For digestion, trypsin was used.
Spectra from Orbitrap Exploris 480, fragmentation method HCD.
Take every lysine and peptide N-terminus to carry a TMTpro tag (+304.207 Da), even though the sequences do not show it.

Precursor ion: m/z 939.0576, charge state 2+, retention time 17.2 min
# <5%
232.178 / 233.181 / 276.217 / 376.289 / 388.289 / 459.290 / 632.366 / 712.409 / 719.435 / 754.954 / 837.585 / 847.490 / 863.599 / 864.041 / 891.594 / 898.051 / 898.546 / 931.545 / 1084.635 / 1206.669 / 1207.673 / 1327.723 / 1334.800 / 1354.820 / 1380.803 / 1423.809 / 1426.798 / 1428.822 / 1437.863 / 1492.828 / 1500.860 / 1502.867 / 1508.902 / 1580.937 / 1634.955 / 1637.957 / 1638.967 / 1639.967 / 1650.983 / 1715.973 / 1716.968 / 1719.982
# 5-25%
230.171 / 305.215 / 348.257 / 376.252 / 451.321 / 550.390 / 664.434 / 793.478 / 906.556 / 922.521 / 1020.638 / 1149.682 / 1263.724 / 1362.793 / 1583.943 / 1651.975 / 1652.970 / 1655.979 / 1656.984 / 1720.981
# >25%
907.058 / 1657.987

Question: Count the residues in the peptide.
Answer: 8 residues.

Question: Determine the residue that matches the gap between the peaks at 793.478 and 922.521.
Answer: Here the gap is 129.043, a match for glutamate (E) with its residue mass of 129.043.

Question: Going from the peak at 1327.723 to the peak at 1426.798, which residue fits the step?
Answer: The interval measures 99.075 and matches valine (V), residue mass 99.068.

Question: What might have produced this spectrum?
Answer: AM[+15.9949]KEENVK
Probability correct: 99%

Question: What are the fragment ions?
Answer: cleaved tag at 305.215, a1 at 348.257, b1 at 376.252, y1 at 451.321, b2-CH4SO at 459.290, y2 at 550.390, y3 at 664.434, y4 at 793.478, b3-CH4SO at 891.594, parent-CH4SO²⁺ at 907.058, y5 at 922.521, b4-CH4SO at 1020.638, b4 at 1084.635, b5-CH4SO at 1149.682, b6-CH4SO at 1263.724, b6 at 1327.723, y6 at 1354.820, b7-CH4SO at 1362.793, b7 at 1426.798, y7-CH4SO at 1437.863

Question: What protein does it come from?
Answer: Carbamoyl-phosphate synthase [ammonia], mitochondrial (Cps1, Q8C196), residues 451 to 458.